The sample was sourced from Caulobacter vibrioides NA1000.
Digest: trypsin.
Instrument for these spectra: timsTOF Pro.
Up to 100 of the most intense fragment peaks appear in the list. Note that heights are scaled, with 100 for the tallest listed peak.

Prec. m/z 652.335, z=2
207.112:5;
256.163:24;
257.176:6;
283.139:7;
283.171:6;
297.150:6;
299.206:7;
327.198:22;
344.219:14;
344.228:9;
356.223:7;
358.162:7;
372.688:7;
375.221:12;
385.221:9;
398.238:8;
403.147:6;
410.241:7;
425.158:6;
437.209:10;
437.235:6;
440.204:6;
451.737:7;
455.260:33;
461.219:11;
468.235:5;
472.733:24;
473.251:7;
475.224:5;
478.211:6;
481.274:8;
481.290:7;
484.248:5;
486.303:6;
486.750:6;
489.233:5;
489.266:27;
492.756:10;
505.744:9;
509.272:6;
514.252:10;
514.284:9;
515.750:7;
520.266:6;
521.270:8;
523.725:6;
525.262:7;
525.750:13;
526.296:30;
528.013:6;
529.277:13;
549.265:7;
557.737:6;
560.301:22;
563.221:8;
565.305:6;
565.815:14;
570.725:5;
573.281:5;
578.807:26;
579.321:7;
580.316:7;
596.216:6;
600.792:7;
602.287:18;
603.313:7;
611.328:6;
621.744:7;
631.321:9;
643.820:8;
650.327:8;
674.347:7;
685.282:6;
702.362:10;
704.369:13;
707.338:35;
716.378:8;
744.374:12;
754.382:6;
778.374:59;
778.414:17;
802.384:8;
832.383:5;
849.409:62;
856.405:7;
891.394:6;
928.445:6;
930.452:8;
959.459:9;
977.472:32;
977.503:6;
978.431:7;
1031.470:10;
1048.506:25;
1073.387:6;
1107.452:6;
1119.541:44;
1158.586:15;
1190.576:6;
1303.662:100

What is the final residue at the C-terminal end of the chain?
The residue is glutamate (E).

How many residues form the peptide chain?
13 residues.

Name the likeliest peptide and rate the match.
LAAAQAAM[Oxidation]ANKVE, 99%

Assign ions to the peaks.
b(3) at 256.163, a(4) at 299.206, b(4) at 327.198, y(3) at 375.221, b(5) at 455.260, internal-M[Oxidation]ANK at 461.219, y(9)++ at 489.233, y(4) at 489.266, b(6)-NH3 at 509.272, y(10)-H2O++ at 515.750, b(11)-H2O++ at 520.266, b(6) at 526.296, b(11)++ at 529.277, y(5) at 560.301, b(12)++ at 578.807, b(7)-H2O at 579.321, prec-NH3++ at 643.820, y(6) at 707.338, a(8) at 716.378, b(8) at 744.374, y(7) at 778.374, y(8)-NH3 at 832.383, y(8) at 849.409, y(9)-H2O at 959.459, y(9) at 977.472, y(10)-NH3 at 1031.470, y(10) at 1048.506, y(11) at 1119.541, y(12) at 1190.576, prec at 1303.662

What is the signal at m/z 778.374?
mz=778.374; ion=y(7); description=the last 7 residues (AMANKVE), charge 1+

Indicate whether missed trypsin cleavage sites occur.
Number missed: 1, directly after K11.

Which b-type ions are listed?
b3, b4, b5, b6, b8, b11 and b12.